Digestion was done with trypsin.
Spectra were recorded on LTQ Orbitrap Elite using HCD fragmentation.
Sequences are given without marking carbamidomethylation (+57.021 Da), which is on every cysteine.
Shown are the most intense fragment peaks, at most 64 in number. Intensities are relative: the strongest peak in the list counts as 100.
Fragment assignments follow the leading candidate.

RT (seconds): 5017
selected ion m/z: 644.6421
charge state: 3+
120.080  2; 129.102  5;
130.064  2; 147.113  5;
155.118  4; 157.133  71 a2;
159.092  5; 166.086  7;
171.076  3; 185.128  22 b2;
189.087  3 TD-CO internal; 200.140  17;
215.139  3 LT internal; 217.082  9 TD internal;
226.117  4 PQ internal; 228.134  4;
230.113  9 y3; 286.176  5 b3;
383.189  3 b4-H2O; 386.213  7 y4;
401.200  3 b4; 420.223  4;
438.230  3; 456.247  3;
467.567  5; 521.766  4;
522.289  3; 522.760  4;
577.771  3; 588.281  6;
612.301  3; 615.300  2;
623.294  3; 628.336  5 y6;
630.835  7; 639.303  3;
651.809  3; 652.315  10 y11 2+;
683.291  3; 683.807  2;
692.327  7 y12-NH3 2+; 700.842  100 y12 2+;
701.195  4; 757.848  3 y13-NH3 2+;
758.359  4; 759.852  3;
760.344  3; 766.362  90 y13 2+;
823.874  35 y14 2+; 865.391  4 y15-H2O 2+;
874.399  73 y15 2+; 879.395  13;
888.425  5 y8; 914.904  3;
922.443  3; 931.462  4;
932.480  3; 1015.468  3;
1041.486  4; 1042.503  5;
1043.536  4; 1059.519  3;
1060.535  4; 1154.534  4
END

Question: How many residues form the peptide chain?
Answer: The peptide has 17 residues.

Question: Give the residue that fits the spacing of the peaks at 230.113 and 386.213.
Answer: For a gap of 156.100, the match is arginine (R), with residue mass 156.101.

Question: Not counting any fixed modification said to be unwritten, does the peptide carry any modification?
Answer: No, none to report.

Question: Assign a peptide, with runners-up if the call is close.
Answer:
1) ALTDMPQMRMELERPGG (confidence 99%)

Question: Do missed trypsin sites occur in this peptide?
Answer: 1 skipped, after R9.